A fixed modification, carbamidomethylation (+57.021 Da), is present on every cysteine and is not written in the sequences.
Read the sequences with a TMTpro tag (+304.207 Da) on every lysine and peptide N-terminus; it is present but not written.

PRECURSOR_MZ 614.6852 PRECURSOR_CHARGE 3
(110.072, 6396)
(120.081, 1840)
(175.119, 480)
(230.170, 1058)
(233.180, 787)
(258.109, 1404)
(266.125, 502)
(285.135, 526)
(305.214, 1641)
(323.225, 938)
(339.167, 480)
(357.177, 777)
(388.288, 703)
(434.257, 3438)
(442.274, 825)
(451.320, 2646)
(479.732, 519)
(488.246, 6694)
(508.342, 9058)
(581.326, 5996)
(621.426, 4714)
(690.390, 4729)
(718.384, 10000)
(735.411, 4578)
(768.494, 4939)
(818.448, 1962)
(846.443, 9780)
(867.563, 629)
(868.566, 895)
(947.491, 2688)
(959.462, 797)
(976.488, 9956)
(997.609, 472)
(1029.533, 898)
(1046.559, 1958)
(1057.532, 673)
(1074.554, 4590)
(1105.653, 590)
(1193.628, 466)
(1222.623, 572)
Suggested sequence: EFHQEVFLGK (confidence 0.99)
Error: +0.3 ppm; Matched intensity: 76%; Backbone bonds with an ion: 9 of 9; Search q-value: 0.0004; Source protein: 45 kDa calcium-binding protein (SDF4, A0A9F2NBM6); Position in protein: 70-79; Neutral mass: 1841.034 Da
Explained peaks:
b3 718.38
b4 846.44
y2 508.34
b5++ 488.25
H immonium 110.07
b2 581.33
y4 768.49
a3 690.39
y3 621.43
b6 1074.55
b1 434.26
y1 451.32
a4 818.45
a6 1046.56
F immonium 120.08
intact tag 305.21
QE internal 258.11
QEV internal 357.18
b6-NH3 1057.53
y5 867.56
FH internal 285.14
b5-NH3++ 479.73
HQ internal 266.13
QEV-H2O internal 339.17

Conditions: The specimen is from Python bivittatus. Proteolytic enzyme: trypsin. MS/MS acquired on Q Exactive HF-X. Where isotope peaks gave a fragment's charge, it was converted to its singly charged m/z.